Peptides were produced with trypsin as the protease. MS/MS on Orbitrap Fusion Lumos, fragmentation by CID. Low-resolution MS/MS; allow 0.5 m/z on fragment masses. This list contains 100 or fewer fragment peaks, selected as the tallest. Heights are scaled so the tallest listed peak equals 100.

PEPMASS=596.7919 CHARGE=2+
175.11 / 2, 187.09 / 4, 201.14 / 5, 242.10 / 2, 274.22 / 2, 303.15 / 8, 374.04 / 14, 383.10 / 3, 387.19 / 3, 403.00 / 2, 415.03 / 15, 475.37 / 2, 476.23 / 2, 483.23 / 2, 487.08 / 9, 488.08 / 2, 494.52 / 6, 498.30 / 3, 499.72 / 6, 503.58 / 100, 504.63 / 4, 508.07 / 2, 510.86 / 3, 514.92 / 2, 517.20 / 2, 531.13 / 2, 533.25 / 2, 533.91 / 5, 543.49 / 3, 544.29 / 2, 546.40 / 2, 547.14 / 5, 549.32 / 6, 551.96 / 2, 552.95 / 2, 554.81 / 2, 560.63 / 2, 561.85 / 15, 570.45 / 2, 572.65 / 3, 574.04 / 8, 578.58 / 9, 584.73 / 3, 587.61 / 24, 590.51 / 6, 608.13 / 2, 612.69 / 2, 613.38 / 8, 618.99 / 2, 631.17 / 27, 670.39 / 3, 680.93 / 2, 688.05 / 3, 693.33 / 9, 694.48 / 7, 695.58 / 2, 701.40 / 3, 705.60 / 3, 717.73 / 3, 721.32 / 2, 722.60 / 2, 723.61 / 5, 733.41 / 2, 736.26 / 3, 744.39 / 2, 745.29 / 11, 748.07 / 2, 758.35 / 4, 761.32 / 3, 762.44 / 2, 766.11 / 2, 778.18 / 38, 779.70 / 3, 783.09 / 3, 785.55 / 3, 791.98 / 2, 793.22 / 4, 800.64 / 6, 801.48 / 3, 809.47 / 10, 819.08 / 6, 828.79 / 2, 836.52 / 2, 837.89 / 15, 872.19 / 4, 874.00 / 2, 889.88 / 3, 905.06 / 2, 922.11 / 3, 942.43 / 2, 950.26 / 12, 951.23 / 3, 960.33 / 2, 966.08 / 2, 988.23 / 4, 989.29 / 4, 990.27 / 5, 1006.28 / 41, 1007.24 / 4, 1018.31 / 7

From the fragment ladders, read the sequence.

The precursor is at m/z 596.7919, its charge is 2+, and its neutral mass is 1191.569 Da.

With water plus a proton (19.018) as the starting point, the y ladder from the C-terminus reads:
y? 374.04: +355.02 = a stretch of undetermined residues
y? 487.08: +113.04 = L/I
y? 631.17: +144.09 = possibly G + S
y? 778.18: +147.01 = F
y? 1006.28: +228.10 = C(+125.05)
Beyond the last y ion, up to the whole peptide (MH+): 186.30 = possibly W, or A + D, or E + G, or S + V

Stepping through the b ions from the N-terminus, beginning from a proton (1.007):
b? 415.03: +414.02 = possibly C(+125.05) + W
b? 561.85: +146.82 = F
b? 618.99: +57.14 = G
b? 819.08: +200.09 = possibly A + E, or L/I + S, or T + V
b? 1018.31: +199.23 = possibly A + K/Q
From the final b ion to the whole peptide (MH+ minus water): 156.26 = R

Between the cleavages of b 618.99 and y 487.08, by the precursor mass: 87.51 = S

What the steps support is [186.30]C[Nethylmaleimide]FGSL[199.23]R; they leave the rest open. Leu and Ile weigh the same, so both are written L.

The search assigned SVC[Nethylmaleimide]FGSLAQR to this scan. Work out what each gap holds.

The gap of 186.30 is SV, calculated 186.100.
The gap of 199.23 is AQ, calculated 199.096.
Total: 1191.571 Da calculated, 1191.569 Da from the precursor.

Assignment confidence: 99%
Ion assignments:
- y3+, 374.04
- y4+, 487.08
- y6+, 631.17
- y7+, 778.18
- y8+, 1006.28
- y8++, 503.58
- b3+, 415.03
- b4+, 561.85
- b5+, 618.99
- b7+, 819.08
- b9+, 1018.31
- b6-H2O+, 688.05
- b8-H2O+, 872.19
- p-H2O++, 587.61
- y4+ M+1, 488.08
- y8+ M+1, 1007.24